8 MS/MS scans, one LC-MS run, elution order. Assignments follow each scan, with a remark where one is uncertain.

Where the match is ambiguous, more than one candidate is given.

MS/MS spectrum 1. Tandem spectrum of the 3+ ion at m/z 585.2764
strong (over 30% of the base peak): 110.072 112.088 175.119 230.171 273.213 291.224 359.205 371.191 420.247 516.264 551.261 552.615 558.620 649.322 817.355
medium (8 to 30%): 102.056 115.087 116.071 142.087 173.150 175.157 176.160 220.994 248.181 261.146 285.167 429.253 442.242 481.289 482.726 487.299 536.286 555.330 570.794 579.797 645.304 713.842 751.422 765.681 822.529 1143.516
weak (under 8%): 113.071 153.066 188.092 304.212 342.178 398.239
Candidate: [+229.1629]-GGGDEGDAGRLT[+79.9663]PSR
Probability: 0.99
Also possible: none in contention
Modifications: a TMT 6/10/11-plex tag on the N-terminus and phosphorylation on T12; Monoisotopic mass: 1752.7995 Da; Source protein: FERM domain-containing protein 4A (Frmd4a, Q8BIE6); Residues: 867-881
Assigned peaks:
102.056 → imm E
112.088 → imm R-NH3
175.119 → y1
230.171 → cleaved tag
285.167 → internal AGR
342.178 → y3-NH3
359.205 → y3
420.247 → y8-H3PO4²⁺
442.242 → y4-H3PO4
516.264 → b4
551.261 → b10²⁺
552.615 → precursor-H3PO4³⁺
555.330 → y5-H3PO4
570.794 → y11-H3PO4²⁺
645.304 → b5
649.322 → b12-H3PO4²⁺
817.355 → b7

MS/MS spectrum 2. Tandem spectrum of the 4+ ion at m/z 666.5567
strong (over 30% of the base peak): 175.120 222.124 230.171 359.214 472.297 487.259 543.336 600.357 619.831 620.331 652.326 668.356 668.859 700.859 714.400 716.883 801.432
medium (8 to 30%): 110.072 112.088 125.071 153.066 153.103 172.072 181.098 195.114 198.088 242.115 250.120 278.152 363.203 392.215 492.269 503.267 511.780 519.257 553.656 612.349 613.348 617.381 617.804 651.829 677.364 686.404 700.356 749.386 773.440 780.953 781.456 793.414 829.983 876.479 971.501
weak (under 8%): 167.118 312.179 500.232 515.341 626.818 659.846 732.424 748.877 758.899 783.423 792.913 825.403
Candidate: [+229.1629]-ELAGNSST[+79.9663]PPPVS[+79.9663]PGRGNPM[+15.9949]HR
Probability: 0.80
Also possible: [+229.1629]-ELAGNSS[+79.9663]TPPPVS[+79.9663]PGRGNPM[+15.9949]HR - 0.15
Source protein: B-cell lymphoma/leukemia 11B (Bcl11b, Q99PV8); Residues: 369-390
Assigned peaks under the best match:
110.072 → imm H
112.088 → imm R-NH3
175.120 → y1
230.171 → cleaved tag
312.179 → y2
359.214 → b1
472.297 → b2
487.259 → y9-CH4SO²⁺
492.269 → y4-CH4SO
515.341 → a3
519.257 → y9²⁺
543.336 → b3
600.357 → b4
651.829 → y12-H3PO4²⁺
652.326 → y12-H3PO4²⁺ isotope
686.404 → a5
700.356 → y13-H3PO4²⁺
700.859 → y13-H3PO4²⁺ isotope
714.400 → b5
748.877 → y14-H3PO4²⁺
773.440 → a6
783.423 → b6-H2O
801.432 → b6
971.501 → b8-H3PO4

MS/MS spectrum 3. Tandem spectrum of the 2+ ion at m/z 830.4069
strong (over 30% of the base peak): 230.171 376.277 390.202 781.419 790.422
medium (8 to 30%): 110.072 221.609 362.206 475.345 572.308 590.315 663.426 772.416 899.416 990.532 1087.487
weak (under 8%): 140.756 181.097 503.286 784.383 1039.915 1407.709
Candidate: [+229.1629]-C[+57.0215]LS[+79.9663]PDDSTVK[+229.1629]
Probability: 0.99
Also possible: none in contention
Modifications: a TMT 6/10/11-plex tag on the N-terminus, carbamidomethylation on C1, phosphorylation on S3 and a TMT 6/10/11-plex tag on K10; Monoisotopic mass: 1658.7992 Da; Source protein: Microtubule-associated protein 1A (Map1a, Q9QYR6); Residues: 979-988
Assigned peaks:
230.171 → cleaved tag
362.206 → a1
376.277 → y1
390.202 → b1
475.345 → y2
503.286 → b2
572.308 → b3-H3PO4
663.426 → y4
781.419 → precursor-H3PO4²⁺
784.383 → b5-H3PO4
899.416 → b6-H3PO4
990.532 → y7
1087.487 → b8-H3PO4

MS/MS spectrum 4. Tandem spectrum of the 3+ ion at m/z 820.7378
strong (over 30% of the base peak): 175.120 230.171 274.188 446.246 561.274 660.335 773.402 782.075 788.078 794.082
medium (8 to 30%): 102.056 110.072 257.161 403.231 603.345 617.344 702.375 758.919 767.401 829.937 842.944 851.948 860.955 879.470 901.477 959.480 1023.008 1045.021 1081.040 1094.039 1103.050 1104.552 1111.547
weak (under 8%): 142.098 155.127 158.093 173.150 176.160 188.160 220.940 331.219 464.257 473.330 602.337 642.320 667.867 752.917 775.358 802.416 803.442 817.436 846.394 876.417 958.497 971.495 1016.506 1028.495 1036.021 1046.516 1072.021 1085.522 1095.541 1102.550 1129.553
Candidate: [+229.1629]-TDDVSEK[+229.1629]TS[+79.9663]LADQEEVR
Probability: 0.75
Also possible: [+229.1629]-TDDVSEK[+229.1629]T[+79.9663]SLADQEEVR - 0.15; [+229.1629]-TDDVS[+79.9663]EK[+229.1629]TSLADQEEVR - 0.10
Source protein: Phospholipid-transporting ATPase IA (Atp8a1, P70704); Residues: 21-37
Assigned peaks under the best match:
102.056 → imm E
158.093 → y1-NH3
175.120 → y1
230.171 → cleaved tag
257.161 → y2-NH3
274.188 → y2
331.219 → b1
403.231 → y3
446.246 → b2
561.274 → b3
617.344 → b7²⁺
660.335 → b4
667.867 → b8²⁺
702.375 → b9-H3PO4²⁺
758.919 → b10-H3PO4²⁺
775.358 → y6
788.078 → precursor-H3PO4³⁺
846.394 → y7
851.948 → b12-H3PO4²⁺
876.417 → b6
901.477 → y14-H3PO4²⁺
959.480 → y8
1016.506 → y16-H3PO4²⁺
1028.495 → y9-H3PO4
1045.021 → b15-H3PO4²⁺
1129.553 → y10-H3PO4

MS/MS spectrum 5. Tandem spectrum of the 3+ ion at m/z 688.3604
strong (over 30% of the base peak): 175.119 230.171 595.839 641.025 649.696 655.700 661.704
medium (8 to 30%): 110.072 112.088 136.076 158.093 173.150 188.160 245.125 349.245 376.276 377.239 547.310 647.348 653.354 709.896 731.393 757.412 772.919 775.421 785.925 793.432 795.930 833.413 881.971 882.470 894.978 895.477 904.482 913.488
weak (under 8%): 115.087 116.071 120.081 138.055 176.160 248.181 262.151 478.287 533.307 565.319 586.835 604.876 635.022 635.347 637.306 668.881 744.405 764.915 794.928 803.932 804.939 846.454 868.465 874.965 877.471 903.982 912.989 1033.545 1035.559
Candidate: [+229.1629]-FTS[+79.9663]LDK[+229.1629]GENGTLSR
Probability: 0.98
Also possible: none in contention
Modifications: a TMT 6/10/11-plex tag on the N-terminus, phosphorylation on S3 and a TMT 6/10/11-plex tag on K6; Monoisotopic mass: 2062.0502 Da; Source protein: Calcineurin B homologous protein 1 (Chp1, P61022); Residues: 35-48
Assigned peaks:
112.088 → imm R-NH3
120.081 → imm F
158.093 → y1-NH3
175.119 → y1
230.171 → cleaved tag
245.125 → y2-NH3
262.151 → y2
349.245 → a1
377.239 → b1
478.287 → b2
533.307 → y5
547.310 → b3-H3PO4
586.835 → y9-H2O²⁺
595.839 → y9²⁺
647.348 → y6
653.354 → y10²⁺
655.700 → precursor-H3PO4³⁺
709.896 → y11²⁺
744.405 → y12-H3PO4²⁺
775.421 → b5-H3PO4
794.928 → y13-H3PO4²⁺
795.930 → b11-H3PO4²⁺
833.413 → y8

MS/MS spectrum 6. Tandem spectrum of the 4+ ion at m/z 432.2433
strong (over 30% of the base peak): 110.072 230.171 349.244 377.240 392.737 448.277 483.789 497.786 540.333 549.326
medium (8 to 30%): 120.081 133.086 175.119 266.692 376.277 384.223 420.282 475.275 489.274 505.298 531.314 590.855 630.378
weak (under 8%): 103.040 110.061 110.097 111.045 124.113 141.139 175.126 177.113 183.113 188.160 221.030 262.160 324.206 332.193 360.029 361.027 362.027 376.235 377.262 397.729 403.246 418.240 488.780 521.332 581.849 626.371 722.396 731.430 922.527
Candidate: [+229.1629]-FATLS[+79.9663]LHDRK[+229.1629]
Probability: 0.99
Also possible: none in contention
Modifications: a TMT 6/10/11-plex tag on the N-terminus, phosphorylation on S5 and a TMT 6/10/11-plex tag on K10; Monoisotopic mass: 1724.9381 Da; Source protein: WD repeat-containing protein 20 (Wdr20, Q3UWE6); Residues: 461-470
Assigned peaks:
110.072 → imm H
120.081 → imm F
230.171 → cleaved tag
262.160 → y4³⁺
266.692 → y2²⁺
324.206 → y3²⁺
349.244 → a1
376.277 → y1
377.240 → b1
384.223 → y4-NH3²⁺
392.737 → y4²⁺
420.282 → a2
448.277 → b2
483.789 → y6-H3PO4²⁺
521.332 → a3
531.314 → b3-H2O
540.333 → y7-H3PO4²⁺
549.326 → b3
590.855 → y8-H3PO4²⁺
626.371 → y9-H3PO4²⁺
630.378 → y3-NH3
731.430 → b5-H3PO4

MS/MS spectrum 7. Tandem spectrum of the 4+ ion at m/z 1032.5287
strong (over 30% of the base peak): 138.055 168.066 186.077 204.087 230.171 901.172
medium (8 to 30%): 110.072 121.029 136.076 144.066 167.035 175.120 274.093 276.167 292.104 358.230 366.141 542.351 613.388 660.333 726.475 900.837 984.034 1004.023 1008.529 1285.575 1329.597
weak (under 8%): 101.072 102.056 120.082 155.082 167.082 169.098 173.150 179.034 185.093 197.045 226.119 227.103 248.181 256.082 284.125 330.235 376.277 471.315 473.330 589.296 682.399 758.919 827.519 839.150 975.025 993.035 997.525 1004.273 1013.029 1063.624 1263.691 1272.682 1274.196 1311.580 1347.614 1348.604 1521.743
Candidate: [+229.1629]-QLAALTLEDEEEVK[+229.1629]K[+229.1629]EADPGETS[+79.9663]SEAPSETR
Probability: 0.35
Also possible: [+229.1629]-QLAALTLEDEEEVK[+229.1629]K[+229.1629]EADPGETSS[+79.9663]EAPSETR - 0.30; [+229.1629]-QLAALTLEDEEEVK[+229.1629]K[+229.1629]EADPGET[+79.9663]SSEAPSETR - 0.25
Assigned peaks under the best match:
101.072 → imm Q
102.056 → imm E
175.120 → y1
230.171 → cleaved tag
276.167 → y2
330.235 → a1
358.230 → b1
471.315 → b2
542.351 → b3
589.296 → y5
613.388 → b4
660.333 → y6
726.475 → b5
827.519 → b6
900.837 → b18³⁺
901.172 → b18³⁺ isotope
1329.597 → y13-H3PO4

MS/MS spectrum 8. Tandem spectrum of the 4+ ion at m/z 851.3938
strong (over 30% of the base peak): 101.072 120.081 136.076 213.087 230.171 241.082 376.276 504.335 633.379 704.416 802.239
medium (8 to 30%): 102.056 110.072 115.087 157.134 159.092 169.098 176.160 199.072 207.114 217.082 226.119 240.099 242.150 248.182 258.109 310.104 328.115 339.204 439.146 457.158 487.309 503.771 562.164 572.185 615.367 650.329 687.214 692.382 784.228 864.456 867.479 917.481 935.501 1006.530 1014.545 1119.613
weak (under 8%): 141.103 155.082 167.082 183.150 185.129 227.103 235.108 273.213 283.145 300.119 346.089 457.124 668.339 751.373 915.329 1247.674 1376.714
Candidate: [+42.0106]-S[+79.9663]ESEDDDIPQLSSHTLAALQEFYAEQK[+229.1629]
Probability: 0.75
Also possible: [+42.0106]-SES[+79.9663]EDDDIPQLSSHTLAALQEFYAEQK[+229.1629] - 0.20
Source protein: EEF1A lysine methyltransferase 1 (Eef1akmt1, Q9CY45); Residues: 2-28
Assigned peaks under the best match:
101.072 → imm Q
102.056 → imm E
110.072 → imm H
120.081 → imm F
136.076 → imm Y
157.134 → internal LA-CO
185.129 → internal LA
199.072 → internal ES-H2O
207.114 → internal YA-CO
217.082 → internal ES
226.119 → internal PQ
230.171 → cleaved tag
235.108 → internal YA
240.099 → internal QE-H2O
241.082 → b2-H3PO4
242.150 → internal QL
258.109 → internal QE
328.115 → b3-H3PO4
339.204 → internal IPQ
346.089 → internal DDD
376.276 → y1
457.158 → b4-H3PO4
487.309 → y2-NH3
504.335 → y2
572.185 → b5-H3PO4
615.367 → y3-H2O
633.379 → y3
650.329 → internal PQLSSH
687.214 → b6-H3PO4
704.416 → y4
802.239 → b7-H3PO4
867.479 → y5
915.329 → b8-H3PO4
1014.545 → y6

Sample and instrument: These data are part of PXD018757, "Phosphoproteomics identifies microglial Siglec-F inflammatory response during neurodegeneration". The sample was taken from Mus musculus. The proteins were cleaved with trypsin. The experiment used HCD for fragmentation.